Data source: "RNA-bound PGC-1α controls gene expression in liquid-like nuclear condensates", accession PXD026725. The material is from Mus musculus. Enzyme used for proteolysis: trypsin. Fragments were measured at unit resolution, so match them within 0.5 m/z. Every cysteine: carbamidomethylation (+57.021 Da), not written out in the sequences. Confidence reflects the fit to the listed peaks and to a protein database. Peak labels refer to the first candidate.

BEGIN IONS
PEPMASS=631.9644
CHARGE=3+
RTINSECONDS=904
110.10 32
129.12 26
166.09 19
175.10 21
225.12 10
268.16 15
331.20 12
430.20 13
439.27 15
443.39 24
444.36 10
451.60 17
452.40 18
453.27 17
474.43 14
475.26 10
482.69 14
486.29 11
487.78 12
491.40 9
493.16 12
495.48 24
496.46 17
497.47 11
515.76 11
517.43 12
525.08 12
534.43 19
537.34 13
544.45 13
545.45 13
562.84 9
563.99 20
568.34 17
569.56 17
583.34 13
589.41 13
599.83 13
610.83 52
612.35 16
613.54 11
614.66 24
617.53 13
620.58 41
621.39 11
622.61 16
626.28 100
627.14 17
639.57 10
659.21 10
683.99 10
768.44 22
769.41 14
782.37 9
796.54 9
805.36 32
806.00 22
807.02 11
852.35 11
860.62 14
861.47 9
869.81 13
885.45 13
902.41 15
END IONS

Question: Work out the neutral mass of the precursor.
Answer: 1892.871 Da, which is the difference m/z − 1.00728 multiplied by 3.

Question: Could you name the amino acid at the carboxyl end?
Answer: It is arginine (R).

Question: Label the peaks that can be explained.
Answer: 175.10: y1 +R; 331.20: y2 +R; 805.36: y6; 902.41: y7 +P; 495.48: y8 2+ +S; 563.99: y9 2+ +H; 768.44: b6; 782.37: b13 2+; 860.62: b14 2+ +R; 268.16: b2-NH3; 626.28: prec-H2O 3+; 110.10: imm H

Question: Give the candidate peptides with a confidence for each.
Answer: QRPQEEHSPEESERR
Conf.: 0.99
Next best: none found